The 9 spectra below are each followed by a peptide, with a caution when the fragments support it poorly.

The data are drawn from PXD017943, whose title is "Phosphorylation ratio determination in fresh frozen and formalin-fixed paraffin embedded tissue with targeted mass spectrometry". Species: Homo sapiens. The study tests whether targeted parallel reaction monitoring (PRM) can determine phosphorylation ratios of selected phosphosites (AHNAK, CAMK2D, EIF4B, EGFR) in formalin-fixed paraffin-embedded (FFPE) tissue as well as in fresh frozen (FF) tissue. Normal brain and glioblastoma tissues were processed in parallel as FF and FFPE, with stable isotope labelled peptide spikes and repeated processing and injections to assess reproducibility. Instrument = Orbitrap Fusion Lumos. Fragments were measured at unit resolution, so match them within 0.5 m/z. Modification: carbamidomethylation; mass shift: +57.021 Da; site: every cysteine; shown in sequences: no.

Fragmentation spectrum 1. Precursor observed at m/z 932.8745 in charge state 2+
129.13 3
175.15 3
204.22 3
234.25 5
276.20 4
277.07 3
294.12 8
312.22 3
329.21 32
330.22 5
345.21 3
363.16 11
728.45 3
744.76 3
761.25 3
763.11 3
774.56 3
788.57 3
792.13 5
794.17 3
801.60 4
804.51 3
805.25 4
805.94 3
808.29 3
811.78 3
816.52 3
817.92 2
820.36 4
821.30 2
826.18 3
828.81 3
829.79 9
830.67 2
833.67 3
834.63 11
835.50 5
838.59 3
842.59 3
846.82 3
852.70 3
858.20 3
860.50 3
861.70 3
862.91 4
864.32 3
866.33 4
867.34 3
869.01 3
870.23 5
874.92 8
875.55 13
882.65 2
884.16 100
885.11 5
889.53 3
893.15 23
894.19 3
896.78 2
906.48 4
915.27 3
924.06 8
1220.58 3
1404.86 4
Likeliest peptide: no confident match

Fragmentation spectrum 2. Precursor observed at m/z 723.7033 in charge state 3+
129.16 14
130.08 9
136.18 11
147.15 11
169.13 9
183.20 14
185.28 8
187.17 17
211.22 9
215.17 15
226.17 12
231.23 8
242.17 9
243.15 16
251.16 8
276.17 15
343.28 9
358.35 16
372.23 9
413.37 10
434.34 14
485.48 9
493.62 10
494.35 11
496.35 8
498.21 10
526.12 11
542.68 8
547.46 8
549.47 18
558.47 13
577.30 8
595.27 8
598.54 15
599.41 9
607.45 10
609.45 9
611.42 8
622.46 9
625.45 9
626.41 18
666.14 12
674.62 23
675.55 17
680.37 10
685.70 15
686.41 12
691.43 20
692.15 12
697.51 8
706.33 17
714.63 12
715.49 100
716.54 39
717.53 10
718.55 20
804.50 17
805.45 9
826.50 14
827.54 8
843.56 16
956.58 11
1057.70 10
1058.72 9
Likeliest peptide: NQEIHLS(+79.97)PITLQPALSEAK
Estimated confidence: strong
Other contenders: NQEIHLSPIT(+79.97)LQPALSEAK (very weak)
Matched peaks under the best match: 129.16 = y1-H2O | 147.15 = y1 | 215.17 = a2 | 226.17 = b2-NH3 | 243.15 = b2 | 372.23 = b3 | 434.34 = y4 | 547.46 = y5 | 558.47 = b10-H3PO4++ | 607.45 = b10++ | 622.46 = b5 | 691.43 = prec-H3PO4+++ | 697.51 = y7-H2O | 715.49 = y7 | 716.54 = y7 isotope | 804.50 = b7-H3PO4 | 805.45 = b7-H3PO4 isotope | 826.50 = y8-NH3 | 827.54 = y8-NH3 isotope | 843.56 = y8 | 956.58 = y9 | 1057.70 = y10

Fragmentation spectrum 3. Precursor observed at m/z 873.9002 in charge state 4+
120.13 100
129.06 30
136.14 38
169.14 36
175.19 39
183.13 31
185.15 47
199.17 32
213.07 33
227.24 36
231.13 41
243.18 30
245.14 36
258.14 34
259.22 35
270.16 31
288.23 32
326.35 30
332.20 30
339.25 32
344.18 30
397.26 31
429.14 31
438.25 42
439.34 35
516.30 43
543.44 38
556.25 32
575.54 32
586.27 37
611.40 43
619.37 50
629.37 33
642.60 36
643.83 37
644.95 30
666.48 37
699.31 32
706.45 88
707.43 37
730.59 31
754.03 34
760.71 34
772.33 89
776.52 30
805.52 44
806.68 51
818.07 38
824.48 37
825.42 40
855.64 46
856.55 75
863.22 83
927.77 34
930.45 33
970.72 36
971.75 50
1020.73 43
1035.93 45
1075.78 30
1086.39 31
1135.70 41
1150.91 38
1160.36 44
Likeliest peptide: no reliable match

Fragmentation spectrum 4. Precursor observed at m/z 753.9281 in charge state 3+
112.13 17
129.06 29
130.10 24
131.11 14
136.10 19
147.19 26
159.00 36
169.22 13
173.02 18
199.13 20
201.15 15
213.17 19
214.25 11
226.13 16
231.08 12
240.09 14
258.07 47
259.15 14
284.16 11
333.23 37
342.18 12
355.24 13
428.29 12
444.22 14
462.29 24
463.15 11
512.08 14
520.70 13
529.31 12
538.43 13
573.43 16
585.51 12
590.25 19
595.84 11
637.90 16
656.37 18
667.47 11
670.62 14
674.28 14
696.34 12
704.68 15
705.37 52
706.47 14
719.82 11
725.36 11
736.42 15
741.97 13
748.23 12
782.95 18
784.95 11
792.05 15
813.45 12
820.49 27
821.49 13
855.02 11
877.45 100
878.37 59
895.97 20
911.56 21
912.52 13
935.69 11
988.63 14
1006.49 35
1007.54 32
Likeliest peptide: TGVTSTS(+79.97)DS(+79.97)EEEGDDQEGEK
Estimated confidence: very weak
Other contenders: TGVTS(+79.97)TSDS(+79.97)EEEGDDQEGEK (very weak); TGVTST(+79.97)SDS(+79.97)EEEGDDQEGEK (very weak); TGVTS(+79.97)TS(+79.97)DSEEEGDDQEGEK (very weak)
Matched peaks under the best match: 147.19 = y1 | 159.00 = b2 | 258.07 = b3 | 333.23 = y3 | 428.29 = b5-H2O | 462.29 = y4 | 529.31 = b6-H2O | 590.25 = y5 | 667.47 = y12-H3PO4++ | 696.34 = b7-H2O | 705.37 = y6 | 706.47 = y6 isotope | 748.23 = prec-H2O+++ | 820.49 = y7 | 821.49 = y7 isotope | 877.45 = y8 | 878.37 = y8 isotope | 1006.49 = y9

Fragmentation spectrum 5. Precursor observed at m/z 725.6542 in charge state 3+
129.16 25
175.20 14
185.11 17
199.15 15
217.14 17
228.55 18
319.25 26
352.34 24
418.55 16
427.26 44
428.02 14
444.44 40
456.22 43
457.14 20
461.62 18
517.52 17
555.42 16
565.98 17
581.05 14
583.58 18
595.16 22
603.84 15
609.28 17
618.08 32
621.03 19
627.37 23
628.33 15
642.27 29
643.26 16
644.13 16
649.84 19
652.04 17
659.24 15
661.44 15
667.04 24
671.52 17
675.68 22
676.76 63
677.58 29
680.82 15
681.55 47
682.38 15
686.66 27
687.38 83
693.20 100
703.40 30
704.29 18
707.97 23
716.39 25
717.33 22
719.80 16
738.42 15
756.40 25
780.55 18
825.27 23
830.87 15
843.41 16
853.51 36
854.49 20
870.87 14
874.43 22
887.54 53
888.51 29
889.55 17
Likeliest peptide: ESLSTHTSPSQS(+79.97)PNSVHGSR
Estimated confidence: strong
Matched peaks: 175.20 = y1 | 199.15 = b2-H2O | 217.14 = b2 | 319.25 = y3 | 427.26 = y8++ | 456.22 = y4 | 555.42 = y5 | 618.08 = y12-H3PO4++ or y11++ | 627.37 = a6 | 642.27 = y6 | 661.44 = b13-H3PO4++ or y13-H3PO4++ | 667.04 = y12++ | 693.20 = prec-H3PO4+++ | 719.80 = prec-H2O+++ | 738.42 = b7-H2O or y7-H2O | 756.40 = y7 or b7 | 780.55 = y15-H3PO4++ | 843.41 = b8 | 853.51 = y8 | 854.49 = y8 isotope | 874.43 = y17-H3PO4++

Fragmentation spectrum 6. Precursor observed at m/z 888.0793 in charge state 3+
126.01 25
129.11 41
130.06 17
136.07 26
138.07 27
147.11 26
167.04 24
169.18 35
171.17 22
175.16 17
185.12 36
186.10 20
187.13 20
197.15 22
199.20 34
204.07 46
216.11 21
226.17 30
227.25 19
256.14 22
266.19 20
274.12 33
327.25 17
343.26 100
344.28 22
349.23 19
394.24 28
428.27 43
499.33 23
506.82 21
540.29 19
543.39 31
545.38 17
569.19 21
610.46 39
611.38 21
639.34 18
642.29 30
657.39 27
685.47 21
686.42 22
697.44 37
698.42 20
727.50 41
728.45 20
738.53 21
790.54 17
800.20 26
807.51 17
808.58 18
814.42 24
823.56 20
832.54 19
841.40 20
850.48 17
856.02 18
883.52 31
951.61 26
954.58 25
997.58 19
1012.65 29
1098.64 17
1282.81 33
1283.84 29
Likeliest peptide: unknown

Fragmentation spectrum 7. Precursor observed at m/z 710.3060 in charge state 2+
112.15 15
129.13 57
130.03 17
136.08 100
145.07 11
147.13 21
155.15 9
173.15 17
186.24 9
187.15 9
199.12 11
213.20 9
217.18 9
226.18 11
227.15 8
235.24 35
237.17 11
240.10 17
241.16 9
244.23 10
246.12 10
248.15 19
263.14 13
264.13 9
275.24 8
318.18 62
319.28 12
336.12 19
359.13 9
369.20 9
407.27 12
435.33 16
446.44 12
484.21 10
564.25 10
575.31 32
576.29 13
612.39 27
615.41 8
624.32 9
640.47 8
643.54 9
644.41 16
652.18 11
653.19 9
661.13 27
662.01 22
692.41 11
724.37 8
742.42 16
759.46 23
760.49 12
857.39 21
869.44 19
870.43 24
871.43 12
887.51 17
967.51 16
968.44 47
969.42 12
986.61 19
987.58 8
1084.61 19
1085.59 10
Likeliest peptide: ATYVQDS(+79.97)PTETK
Estimated confidence: strong
Other contenders: ATYVQDSPT(+79.97)ETK (very weak)
Matched peaks under the best match: 129.13 = y1-H2O | 136.08 = imm(Y) | 145.07 = a2 | 147.13 = y1 | 155.15 = b2-H2O | 173.15 = b2 | 248.15 = y2 | 318.18 = b3-H2O | 336.12 = b3 | 407.27 = a4 | 435.33 = b4 | 575.31 = y5 | 576.29 = y5 isotope | 624.32 = y10++ | 644.41 = y6-H3PO4 | 724.37 = y6-H2O | 742.42 = y6 | 759.46 = y7-H3PO4 | 760.49 = y7-H3PO4 isotope | 857.39 = y7 | 887.51 = y8-H3PO4 | 968.44 = y8-NH3 | 969.42 = y8-NH3 isotope | 986.61 = y9-H3PO4 | 987.58 = y9-H3PO4 isotope | 1084.61 = y9 | 1085.59 = y9 isotope

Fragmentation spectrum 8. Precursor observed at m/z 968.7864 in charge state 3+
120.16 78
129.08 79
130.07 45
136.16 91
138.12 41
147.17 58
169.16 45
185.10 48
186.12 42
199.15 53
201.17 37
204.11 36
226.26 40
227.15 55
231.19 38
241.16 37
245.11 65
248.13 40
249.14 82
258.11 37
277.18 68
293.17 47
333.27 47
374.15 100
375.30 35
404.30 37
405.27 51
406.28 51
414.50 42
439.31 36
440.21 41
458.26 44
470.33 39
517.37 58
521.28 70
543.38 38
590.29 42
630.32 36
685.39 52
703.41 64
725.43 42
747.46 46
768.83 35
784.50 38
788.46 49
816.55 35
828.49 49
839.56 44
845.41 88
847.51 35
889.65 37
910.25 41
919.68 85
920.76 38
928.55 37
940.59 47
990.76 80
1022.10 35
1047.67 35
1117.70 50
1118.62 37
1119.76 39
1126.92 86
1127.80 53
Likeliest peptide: TSSLS(+79.97)PGLNTSNGDGSETETTSAILASVK
Estimated confidence: moderate
Other contenders: TSS(+79.97)LSPGLNTSNGDGSETETTSAILASVK (very weak); T(+79.97)SSLSPGLNTSNGDGSETETTSAILASVK (very weak); TS(+79.97)SLSPGLNTSNGDGSETETTSAILASVK (very weak)
Matched peaks under the best match: 147.17 = y1 | 248.13 = a3 | 333.27 = y3 | 404.30 = y4 | 458.26 = b5-H3PO4 | 517.37 = y5 | 630.32 = y6 | 725.43 = b8-H3PO4 | 747.46 = y15++ | 788.46 = y8 | 889.65 = y9 | 990.76 = y10 | 1119.76 = y11 | 1126.92 = y23++

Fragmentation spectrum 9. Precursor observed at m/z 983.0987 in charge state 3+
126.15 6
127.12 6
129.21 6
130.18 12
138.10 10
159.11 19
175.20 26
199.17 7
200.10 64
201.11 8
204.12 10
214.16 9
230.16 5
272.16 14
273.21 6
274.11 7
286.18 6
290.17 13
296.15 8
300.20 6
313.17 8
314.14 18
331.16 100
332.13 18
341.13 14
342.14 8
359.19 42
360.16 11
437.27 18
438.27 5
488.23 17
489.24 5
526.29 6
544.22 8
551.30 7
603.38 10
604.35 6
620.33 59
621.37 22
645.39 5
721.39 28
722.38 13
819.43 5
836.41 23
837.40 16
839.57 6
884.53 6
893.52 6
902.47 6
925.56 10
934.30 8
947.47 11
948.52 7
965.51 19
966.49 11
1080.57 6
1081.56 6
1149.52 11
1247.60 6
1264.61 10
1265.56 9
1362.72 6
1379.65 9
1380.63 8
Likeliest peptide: unidentified